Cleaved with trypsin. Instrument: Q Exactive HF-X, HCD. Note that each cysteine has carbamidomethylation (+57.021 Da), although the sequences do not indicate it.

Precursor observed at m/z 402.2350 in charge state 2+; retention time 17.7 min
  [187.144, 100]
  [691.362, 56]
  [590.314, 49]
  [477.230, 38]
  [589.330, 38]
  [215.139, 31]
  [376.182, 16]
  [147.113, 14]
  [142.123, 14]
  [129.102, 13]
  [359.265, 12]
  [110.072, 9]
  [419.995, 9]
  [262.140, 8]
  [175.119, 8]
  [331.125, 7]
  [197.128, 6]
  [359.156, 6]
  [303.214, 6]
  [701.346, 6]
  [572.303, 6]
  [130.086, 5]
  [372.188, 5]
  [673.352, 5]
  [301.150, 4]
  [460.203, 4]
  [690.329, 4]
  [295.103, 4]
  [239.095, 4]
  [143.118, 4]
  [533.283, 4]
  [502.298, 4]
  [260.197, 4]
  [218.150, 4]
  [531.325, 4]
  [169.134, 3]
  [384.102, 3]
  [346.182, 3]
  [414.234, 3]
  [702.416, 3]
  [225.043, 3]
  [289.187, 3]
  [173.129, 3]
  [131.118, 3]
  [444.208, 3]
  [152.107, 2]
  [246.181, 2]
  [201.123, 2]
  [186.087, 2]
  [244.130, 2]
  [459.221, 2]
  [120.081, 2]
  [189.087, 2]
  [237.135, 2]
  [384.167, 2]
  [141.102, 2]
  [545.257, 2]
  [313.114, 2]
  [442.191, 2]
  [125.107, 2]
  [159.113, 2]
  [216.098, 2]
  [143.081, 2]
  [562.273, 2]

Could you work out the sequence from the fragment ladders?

The neutral mass of the precursor (m/z 402.2350, 2+) is 802.455 Da.

Here is the y series, read from the C-terminus and starting from water plus a proton (19.018):
y1 147.113: +128.095 = K
y2 218.150: +71.037 = A
y3 289.187: +71.037 = A
y5 502.298: +213.111 = a mass that would fit G + R, or N + V
y6 589.330: +87.032 = S
y7 702.416: +113.086 = L/I
Gap between the last y ion and the whole peptide (MH+): 101.05 = T

Together the steps give TLS<213.111>AAK, with each open stretch written as its mass. Any L could be I.

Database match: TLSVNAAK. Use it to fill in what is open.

Gap 213.111 -> VN (213.111)
Its calculated mass is 802.455 Da, and the precursor gives 802.455.

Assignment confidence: high, 99%
Peak annotations: 129.10 is y1-H2O, 130.09 is y1-NH3, 147.11 is y1, 187.14 is a2, 197.13 is b2-H2O, 201.12 is y2-NH3, 215.14 is b2, 218.15 is y2, 289.19 is y3, 301.15 is internal SVN, 372.19 is internal SVNA, 414.23 is internal LSVN, 502.30 is y5, 572.30 is y6-NH3, 589.33 is y6, 702.42 is y7